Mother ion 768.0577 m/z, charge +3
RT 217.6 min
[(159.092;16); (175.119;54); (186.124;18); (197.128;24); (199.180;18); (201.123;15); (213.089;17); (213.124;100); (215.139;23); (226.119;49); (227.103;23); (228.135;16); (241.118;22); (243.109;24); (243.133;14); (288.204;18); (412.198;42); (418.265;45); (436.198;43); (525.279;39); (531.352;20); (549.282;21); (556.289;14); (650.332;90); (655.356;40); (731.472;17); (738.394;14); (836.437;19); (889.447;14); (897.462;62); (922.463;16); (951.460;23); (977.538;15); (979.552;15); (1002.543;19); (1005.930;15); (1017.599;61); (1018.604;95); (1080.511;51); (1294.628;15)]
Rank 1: LEPQWINVLQEDSVTLTC(cam)R selected as M+1 (prob. 90%)
Theoretical neutral mass: 2300.1471 Da; Intensity explained: 33%; Bonds covered: 8 of 18; Precursor neutral mass: 2301.151 Da (M+1 peak); Residues the ladder does not order: L1-E2, P3-Q10, S13-V14, T17-C18
Fragment ions:
175.119  y1
436.198  y3
549.282  y4
650.332  y5
836.437  y7
951.460  y8
1080.511  y9
243.133  b2
215.139  a2
412.198  int. PQW
738.394  int. PQWINV
159.092  W immonium

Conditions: Taxonomy: Homo sapiens. The sample: material: colon mucosa biopsy; clinical group: rheumatoid arthritis, gastrointestinal healthy; method: label-free LC-MS/MS, Q Exactive Plus, positive DDA. The protein sample was treated with trypsin for digestion. The fragments were produced by HCD.